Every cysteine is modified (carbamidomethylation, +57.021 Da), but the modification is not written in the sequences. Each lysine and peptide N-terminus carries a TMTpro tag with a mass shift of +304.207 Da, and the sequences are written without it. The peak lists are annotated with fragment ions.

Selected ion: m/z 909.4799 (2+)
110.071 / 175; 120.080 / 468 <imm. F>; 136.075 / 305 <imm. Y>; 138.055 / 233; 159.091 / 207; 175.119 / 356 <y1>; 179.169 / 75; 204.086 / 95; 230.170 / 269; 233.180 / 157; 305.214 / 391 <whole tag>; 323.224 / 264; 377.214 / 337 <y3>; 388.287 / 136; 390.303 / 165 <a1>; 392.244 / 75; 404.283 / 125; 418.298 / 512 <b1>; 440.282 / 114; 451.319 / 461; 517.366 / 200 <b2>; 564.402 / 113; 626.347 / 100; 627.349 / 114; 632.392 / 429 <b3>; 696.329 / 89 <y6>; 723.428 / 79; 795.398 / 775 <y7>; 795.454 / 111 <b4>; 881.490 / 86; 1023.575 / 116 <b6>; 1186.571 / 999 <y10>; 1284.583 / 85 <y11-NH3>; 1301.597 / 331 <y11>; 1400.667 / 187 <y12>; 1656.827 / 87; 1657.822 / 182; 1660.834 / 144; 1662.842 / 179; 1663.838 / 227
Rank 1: LVDYLDVGFDTTR (very high, 99%)
Theoretical neutral mass: 1816.9532 Da
Precursor mass error: -4.4 ppm
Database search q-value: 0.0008
Neutral mass: 1816.945 Da

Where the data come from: The sample comes from Homo sapiens. Peptides were generated by digestion with trypsin. The instrument was Orbitrap Exploris 480, and the fragmentation method was HCD.